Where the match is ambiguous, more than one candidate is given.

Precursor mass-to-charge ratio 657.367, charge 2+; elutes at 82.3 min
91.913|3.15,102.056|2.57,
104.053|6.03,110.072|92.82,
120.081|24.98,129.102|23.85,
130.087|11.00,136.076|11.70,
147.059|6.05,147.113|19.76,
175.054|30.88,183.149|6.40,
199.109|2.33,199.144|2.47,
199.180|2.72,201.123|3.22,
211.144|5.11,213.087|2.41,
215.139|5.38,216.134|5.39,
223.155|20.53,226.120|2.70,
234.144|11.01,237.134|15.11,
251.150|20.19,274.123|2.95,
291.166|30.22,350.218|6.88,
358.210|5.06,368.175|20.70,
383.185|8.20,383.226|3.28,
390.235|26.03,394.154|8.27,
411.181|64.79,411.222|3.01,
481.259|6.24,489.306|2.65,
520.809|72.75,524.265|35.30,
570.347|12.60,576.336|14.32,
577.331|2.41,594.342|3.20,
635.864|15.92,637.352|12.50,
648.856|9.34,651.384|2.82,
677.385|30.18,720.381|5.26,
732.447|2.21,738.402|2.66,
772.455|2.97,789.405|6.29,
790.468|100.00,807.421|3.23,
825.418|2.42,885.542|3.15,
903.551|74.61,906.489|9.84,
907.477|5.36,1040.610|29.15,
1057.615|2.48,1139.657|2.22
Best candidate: (+43.01)-MVHILTSVVGSK
Certainty: 99%
Calculated monoisotopic mass: 1312.7173 Da | Matched intensity: 84% | Protein match: Ataxin-2 (ATXN2, Q99700) | Protein positions: 268-279 | Taxon: Homo sapiens | Precursor neutral mass: 1312.719 Da | Residues the ladder does not order: none
Fragment annotation: y1 147.113, y2 234.144, y3 291.166, y4 390.235, y5 489.306, y6 576.336, y7 677.385, y8 790.468, y9 903.551, y10 1040.610, y10^2 520.809, y11^2 570.347, b1 175.054, b2 274.123, b3 411.181, b4 524.265, b5 637.352, b6 738.402, y1-18 129.102, y1-17 130.087, y2-18 216.134, y8-18 772.455, y9-18 885.542, b6-18 720.381, b7-18 807.421, b8-18 906.489, a1 147.059, a3 383.185, prec-17^2 648.856, internal-VV 199.144, internal-LT 215.139, internal-HI-28 223.155, internal-VH 237.134, internal-HI 251.150, internal-VHI 350.218, imm. M 104.053, imm. H 110.072

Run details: Species of origin: Homo sapiens. The sample: strain: U2OS; treatment: untreated; time: 0 h; extract: His10-SUMO-2 conjugate purification (denaturing). Cleaved with trypsin. Fragmentation was carried out by HCD.